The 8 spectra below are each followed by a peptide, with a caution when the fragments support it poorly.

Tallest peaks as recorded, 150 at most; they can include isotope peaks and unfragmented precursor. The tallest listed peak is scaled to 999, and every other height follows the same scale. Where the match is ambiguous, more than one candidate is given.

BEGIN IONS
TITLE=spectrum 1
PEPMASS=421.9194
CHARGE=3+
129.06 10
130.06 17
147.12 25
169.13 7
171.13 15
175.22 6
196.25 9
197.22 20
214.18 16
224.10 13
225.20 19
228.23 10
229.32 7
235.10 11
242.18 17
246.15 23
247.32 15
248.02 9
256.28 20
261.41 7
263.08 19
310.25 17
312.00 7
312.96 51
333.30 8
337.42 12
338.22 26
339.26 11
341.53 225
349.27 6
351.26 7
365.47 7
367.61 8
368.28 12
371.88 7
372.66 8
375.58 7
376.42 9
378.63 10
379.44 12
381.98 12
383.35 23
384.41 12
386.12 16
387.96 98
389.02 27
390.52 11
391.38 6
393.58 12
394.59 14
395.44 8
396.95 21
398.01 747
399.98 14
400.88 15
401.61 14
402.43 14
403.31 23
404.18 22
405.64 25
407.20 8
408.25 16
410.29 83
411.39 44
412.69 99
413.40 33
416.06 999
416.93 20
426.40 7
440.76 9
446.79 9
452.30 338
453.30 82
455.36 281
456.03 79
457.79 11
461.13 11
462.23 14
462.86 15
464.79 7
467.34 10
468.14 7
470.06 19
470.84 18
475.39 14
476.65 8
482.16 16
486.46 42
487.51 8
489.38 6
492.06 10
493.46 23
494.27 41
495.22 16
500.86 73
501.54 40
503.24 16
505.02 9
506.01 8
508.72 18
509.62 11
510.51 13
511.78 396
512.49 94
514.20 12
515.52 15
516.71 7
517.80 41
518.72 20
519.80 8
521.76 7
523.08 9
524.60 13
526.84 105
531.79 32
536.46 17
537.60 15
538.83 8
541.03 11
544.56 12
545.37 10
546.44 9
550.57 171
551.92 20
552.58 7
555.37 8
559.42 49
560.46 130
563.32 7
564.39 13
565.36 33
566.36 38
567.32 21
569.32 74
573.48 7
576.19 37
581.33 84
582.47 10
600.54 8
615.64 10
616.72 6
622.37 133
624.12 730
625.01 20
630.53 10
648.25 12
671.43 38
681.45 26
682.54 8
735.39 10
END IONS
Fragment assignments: 147.12 [y1] | 246.15 [y2] | 338.22 [b3-NH3] | 341.53 [y6++ or y9+++] | 383.35 [y3] | 398.01 [y7++] | 416.06 [precursor-H2O+++] | 452.30 [b4-H2O] | 453.30 [b4-H2O isotope] | 455.36 [y8++] | 494.27 [y4-NH3] | 495.22 [y4-NH3 isotope] | 511.78 [y9++] | 550.57 [b10-H2O++] | 565.36 [b5-H2O] | 622.37 [b6-H2O] | 624.12 [y5] | 625.01 [y5 isotope] | 681.45 [y6] | 682.54 [y6 isotope]
Assignment: QIIDLGIQHVK
How sure: secure, 98%
Elemental formula: C57H98N16O16

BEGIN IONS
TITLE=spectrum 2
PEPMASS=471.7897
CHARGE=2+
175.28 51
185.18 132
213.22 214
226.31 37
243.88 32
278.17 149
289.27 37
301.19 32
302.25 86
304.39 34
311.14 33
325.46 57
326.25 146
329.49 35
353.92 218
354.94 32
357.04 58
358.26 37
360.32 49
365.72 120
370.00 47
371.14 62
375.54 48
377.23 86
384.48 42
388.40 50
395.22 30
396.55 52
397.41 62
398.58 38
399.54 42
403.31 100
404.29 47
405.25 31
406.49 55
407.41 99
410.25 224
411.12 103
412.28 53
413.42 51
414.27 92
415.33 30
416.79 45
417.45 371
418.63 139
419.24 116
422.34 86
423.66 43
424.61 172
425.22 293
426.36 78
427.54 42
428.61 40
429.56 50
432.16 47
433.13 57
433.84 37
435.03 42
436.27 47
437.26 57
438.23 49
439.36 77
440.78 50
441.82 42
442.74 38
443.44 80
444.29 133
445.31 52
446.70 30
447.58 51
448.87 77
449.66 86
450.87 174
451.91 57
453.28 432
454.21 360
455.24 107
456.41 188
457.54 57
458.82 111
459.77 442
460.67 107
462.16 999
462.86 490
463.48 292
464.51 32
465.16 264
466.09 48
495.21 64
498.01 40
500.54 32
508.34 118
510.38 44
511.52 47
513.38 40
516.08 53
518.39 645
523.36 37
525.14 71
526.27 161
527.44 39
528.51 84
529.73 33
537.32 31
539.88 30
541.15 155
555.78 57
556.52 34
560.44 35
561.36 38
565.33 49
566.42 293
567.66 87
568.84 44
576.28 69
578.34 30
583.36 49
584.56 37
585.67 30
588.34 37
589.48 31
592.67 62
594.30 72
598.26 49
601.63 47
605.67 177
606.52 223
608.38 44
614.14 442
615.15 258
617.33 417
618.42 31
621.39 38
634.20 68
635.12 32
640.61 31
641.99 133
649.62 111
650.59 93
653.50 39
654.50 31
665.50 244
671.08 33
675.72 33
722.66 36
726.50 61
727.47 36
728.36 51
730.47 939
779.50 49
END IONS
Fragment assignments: 185.18 [a2] | 213.22 [b2] | 289.27 [y2] | 326.25 [b3] | 360.32 [y3] | 365.72 [y7++] | 407.41 [b4-H2O] | 417.45 [y4] | 418.63 [y4 isotope] | 422.34 [y8++] | 425.22 [b4] | 426.36 [b4 isotope] | 462.86 [precursor-H2O++] | 508.34 [b5-H2O] | 518.39 [y5] | 526.27 [b5] | 527.44 [b5 isotope] | 583.36 [b6] | 617.33 [y6] | 618.42 [y6 isotope] | 730.47 [y7]
Assignment: VILVTGANR
How sure: probable, 95%
Elemental formula: C41H75N13O12

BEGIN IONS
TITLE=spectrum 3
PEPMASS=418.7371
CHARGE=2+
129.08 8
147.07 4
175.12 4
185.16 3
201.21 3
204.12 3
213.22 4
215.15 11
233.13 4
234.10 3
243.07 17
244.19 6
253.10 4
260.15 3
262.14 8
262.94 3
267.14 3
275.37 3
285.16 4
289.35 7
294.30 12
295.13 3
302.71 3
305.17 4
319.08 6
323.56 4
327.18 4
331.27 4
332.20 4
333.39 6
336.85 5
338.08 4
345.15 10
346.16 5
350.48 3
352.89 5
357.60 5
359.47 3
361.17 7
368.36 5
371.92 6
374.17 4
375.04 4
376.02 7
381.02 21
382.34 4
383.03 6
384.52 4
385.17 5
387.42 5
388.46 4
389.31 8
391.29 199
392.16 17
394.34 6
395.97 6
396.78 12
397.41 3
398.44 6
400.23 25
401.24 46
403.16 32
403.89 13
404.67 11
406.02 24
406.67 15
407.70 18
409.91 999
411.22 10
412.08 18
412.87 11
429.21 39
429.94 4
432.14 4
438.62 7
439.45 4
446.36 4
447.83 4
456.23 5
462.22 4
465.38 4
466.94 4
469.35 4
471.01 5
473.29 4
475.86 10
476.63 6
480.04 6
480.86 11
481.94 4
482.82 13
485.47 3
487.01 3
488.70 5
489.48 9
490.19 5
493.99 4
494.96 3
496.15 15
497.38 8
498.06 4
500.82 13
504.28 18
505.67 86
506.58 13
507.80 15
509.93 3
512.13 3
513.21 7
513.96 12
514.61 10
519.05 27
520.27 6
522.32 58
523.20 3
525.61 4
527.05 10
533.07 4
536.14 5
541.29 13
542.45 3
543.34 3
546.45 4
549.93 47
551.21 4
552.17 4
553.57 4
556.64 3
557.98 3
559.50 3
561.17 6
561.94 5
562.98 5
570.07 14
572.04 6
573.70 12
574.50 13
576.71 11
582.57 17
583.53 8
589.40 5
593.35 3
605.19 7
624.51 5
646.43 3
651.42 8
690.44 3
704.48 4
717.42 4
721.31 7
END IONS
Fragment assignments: none made
Assignment: unknown

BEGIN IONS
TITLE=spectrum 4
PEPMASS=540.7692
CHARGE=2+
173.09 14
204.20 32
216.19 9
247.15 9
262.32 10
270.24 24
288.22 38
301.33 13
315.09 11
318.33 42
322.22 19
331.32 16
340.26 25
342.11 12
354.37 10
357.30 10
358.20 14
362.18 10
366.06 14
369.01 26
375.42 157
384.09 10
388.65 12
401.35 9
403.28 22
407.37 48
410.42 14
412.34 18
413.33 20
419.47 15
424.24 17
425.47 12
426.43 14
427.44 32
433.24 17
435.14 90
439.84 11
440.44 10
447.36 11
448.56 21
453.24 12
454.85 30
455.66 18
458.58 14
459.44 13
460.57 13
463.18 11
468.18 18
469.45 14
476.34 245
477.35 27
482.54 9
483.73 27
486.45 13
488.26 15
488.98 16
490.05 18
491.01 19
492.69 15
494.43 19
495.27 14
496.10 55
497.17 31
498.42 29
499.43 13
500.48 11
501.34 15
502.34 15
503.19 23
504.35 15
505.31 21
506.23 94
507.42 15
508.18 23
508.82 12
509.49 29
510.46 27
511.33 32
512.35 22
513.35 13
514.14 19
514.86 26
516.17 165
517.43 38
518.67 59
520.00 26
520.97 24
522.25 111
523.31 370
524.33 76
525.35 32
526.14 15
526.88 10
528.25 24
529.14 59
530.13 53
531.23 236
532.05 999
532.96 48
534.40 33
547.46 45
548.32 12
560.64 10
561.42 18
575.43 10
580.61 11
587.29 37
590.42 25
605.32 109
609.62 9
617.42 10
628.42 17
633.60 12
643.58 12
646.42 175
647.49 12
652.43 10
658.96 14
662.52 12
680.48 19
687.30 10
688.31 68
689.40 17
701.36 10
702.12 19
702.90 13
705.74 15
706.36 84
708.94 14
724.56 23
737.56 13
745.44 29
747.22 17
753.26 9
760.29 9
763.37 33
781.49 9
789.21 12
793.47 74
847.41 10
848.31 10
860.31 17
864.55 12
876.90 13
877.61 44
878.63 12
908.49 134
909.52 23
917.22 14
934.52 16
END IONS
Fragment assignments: none made
Assignment: not identified

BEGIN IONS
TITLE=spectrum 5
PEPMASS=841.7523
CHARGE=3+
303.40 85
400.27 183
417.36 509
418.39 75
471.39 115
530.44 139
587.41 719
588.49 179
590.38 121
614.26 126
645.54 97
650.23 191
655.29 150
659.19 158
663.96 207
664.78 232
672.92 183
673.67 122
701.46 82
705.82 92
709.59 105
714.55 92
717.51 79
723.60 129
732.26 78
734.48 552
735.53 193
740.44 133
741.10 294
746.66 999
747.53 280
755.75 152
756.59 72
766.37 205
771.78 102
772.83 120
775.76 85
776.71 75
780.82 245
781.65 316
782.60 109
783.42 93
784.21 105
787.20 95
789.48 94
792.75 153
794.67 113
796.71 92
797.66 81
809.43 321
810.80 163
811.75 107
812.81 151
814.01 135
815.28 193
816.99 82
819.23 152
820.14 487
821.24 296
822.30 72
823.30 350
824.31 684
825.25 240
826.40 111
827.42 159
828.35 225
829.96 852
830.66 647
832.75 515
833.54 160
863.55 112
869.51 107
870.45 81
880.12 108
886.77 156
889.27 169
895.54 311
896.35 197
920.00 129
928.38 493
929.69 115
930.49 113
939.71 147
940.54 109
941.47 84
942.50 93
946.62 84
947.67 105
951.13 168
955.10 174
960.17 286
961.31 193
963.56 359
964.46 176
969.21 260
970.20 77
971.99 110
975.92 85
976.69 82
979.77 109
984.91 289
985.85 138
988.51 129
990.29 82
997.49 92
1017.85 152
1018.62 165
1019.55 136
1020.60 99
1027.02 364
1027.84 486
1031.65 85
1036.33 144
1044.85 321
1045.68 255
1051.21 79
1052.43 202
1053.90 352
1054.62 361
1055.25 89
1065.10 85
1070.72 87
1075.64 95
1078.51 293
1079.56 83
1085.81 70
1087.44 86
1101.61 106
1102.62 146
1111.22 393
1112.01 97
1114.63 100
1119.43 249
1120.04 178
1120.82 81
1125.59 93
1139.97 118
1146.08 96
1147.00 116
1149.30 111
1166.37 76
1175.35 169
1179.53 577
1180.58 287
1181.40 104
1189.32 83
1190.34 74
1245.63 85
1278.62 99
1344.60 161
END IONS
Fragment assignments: 400.27 [y3-NH3] | 417.36 [y3] | 418.39 [y3 isotope] | 471.39 [b4] | 530.44 [y4] | 587.41 [y5] | 588.49 [y5 isotope] | 672.92 [b13++] | 717.51 [y6-NH3] | 723.60 [b14++] | 734.48 [y6] | 735.53 [y6 isotope] | 869.51 [b8] | 895.54 [b17++] | 963.56 [y8] | 964.46 [y8 isotope] | 969.21 [b18++] | 1027.02 [y19++] | 1053.90 [b20++] | 1078.51 [y9] | 1079.56 [y9 isotope] | 1111.22 [b21++] | 1166.37 [b22-H2O++] | 1175.35 [b22++] | 1179.53 [y10] | 1180.58 [y10 isotope] | 1245.63 [b12] | 1278.62 [y11]
Assignment: VKGWPSTLAM(+15.99)GTVTDNDFGLNQR
How sure: secure, 98%
Elemental formula: C109H171N31O36S

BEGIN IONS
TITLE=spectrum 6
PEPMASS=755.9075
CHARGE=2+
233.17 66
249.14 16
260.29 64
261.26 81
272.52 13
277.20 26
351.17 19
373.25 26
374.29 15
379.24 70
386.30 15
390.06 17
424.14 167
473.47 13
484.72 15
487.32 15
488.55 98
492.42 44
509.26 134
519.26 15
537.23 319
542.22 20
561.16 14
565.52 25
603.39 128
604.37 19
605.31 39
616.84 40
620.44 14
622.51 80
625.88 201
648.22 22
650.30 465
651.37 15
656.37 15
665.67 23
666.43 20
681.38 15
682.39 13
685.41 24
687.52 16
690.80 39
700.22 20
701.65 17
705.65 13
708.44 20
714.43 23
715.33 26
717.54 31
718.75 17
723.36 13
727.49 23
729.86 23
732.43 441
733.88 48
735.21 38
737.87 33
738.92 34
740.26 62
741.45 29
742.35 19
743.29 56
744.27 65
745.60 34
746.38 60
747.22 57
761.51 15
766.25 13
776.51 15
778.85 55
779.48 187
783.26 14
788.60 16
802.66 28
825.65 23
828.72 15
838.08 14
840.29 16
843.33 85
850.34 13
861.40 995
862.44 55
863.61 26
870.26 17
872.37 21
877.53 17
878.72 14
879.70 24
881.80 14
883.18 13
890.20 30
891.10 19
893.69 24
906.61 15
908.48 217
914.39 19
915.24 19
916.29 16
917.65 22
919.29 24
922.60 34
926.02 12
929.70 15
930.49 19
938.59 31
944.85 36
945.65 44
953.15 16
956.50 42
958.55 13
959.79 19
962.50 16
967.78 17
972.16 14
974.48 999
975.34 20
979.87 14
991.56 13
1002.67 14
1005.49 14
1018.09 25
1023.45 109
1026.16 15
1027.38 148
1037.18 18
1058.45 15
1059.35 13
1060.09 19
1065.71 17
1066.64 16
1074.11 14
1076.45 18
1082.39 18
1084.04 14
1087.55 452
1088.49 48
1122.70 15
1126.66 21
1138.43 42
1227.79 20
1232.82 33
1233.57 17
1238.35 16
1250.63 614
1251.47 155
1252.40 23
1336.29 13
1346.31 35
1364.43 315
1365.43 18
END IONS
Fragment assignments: none made
Assignment: no reliable match

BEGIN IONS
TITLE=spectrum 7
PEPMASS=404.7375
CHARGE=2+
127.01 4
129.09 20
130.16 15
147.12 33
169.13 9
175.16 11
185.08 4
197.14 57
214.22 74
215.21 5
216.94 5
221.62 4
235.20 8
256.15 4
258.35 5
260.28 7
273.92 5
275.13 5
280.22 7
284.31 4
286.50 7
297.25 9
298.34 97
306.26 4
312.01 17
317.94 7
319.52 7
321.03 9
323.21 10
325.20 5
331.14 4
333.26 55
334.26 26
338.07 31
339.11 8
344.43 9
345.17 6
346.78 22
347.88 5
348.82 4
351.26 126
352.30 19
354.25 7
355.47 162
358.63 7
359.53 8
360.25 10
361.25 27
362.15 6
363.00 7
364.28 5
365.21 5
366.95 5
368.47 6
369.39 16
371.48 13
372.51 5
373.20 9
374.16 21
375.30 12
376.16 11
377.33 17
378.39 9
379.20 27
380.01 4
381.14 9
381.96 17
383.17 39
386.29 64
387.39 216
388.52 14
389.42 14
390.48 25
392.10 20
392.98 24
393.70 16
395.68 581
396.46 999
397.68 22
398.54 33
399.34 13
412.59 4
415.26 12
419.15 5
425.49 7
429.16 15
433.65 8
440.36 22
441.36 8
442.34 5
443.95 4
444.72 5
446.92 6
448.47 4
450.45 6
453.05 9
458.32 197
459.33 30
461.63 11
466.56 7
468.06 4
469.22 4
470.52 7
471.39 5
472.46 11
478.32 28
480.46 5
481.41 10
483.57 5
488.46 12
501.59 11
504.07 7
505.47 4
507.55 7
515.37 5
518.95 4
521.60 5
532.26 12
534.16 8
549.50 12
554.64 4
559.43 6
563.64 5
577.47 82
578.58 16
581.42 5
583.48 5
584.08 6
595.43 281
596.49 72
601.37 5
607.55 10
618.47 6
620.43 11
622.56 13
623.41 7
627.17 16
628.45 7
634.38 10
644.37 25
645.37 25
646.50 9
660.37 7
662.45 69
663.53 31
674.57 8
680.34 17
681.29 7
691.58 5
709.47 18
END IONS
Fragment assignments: 147.12 [y1] | 197.14 [b2-NH3] | 214.22 [b2] | 298.34 [y5++] | 333.26 [b3-H2O] | 351.26 [b3] | 352.30 [b3 isotope] | 355.47 [y6++] | 361.25 [y3] | 362.15 [y3 isotope] | 395.68 [precursor-H2O++] | 440.36 [y4-H2O] | 441.36 [y4-H2O isotope] | 458.32 [y4] | 459.33 [y4 isotope] | 577.47 [y5-H2O] | 578.58 [y5-H2O isotope] | 595.43 [y5] | 596.49 [y5 isotope] | 644.37 [b6-H2O] | 645.37 [b6-NH3] | 646.50 [b6-NH3 isotope] | 662.45 [b6] | 663.53 [b6 isotope]
Assignment: VNHPTIK
How sure: probable, 90%
Elemental formula: C36H61N11O10

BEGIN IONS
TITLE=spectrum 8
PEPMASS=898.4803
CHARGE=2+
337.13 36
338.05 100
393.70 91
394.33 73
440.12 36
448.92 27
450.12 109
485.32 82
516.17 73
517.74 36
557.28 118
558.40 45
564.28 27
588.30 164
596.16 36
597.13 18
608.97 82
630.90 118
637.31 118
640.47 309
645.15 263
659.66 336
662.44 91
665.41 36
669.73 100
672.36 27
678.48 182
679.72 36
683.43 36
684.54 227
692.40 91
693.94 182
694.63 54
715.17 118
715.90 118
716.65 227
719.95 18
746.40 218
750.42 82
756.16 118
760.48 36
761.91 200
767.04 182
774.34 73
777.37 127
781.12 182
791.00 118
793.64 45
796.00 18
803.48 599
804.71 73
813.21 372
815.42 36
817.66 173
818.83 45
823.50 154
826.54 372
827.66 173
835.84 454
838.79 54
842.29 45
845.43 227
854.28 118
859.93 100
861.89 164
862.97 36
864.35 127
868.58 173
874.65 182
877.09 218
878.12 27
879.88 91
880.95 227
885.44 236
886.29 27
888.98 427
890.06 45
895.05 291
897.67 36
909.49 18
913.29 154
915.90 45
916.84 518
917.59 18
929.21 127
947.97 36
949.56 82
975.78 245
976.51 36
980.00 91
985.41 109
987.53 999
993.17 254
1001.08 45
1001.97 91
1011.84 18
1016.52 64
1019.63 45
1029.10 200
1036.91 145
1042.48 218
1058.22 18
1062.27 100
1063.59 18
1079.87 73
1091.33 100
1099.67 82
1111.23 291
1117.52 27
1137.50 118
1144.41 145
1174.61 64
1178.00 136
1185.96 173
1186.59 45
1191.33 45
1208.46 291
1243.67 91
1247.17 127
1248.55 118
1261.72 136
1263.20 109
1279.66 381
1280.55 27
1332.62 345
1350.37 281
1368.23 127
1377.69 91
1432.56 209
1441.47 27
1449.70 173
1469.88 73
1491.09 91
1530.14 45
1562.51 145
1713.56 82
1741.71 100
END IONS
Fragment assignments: none made
Assignment: unidentified

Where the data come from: The study's record names Bathymodiolus thermophilus and Bathymodiolus azoricus. Enzyme used for proteolysis: trypsin. Low-resolution MS/MS; allow 0.5 m/z on fragment masses.